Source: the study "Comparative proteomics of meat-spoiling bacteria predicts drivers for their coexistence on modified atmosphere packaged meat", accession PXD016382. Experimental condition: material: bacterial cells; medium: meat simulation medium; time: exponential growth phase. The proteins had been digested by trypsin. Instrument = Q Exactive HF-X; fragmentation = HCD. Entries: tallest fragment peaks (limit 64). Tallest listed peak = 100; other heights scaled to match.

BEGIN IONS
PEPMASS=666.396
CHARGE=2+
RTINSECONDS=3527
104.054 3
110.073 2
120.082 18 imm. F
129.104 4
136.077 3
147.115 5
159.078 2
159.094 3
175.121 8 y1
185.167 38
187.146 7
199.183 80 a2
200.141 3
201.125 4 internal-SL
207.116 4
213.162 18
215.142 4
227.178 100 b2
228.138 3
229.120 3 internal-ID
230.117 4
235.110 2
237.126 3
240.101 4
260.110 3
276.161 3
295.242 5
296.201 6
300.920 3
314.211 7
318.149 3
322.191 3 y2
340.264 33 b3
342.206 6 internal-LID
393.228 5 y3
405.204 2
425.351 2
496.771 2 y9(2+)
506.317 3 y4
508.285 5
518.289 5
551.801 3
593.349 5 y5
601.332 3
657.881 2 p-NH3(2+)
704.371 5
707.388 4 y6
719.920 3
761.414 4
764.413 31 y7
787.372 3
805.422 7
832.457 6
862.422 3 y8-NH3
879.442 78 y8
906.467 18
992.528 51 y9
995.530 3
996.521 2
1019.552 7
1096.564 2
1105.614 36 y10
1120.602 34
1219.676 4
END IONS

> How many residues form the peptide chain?
The peptide is 12 residues long.

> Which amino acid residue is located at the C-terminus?
Arginine (R).

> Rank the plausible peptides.
LLLIDGNSLAFR [confident]
Likely also present: IVTLTTWLEEK/2 at m/z 666.88, with y1 147.115, b2 213.162, y2 276.161, b3 314.211, y3 405.204, y4 518.289, y5 704.371, y6 805.422, y7 906.467, y8 1019.552, y9 1120.602, y10 1219.676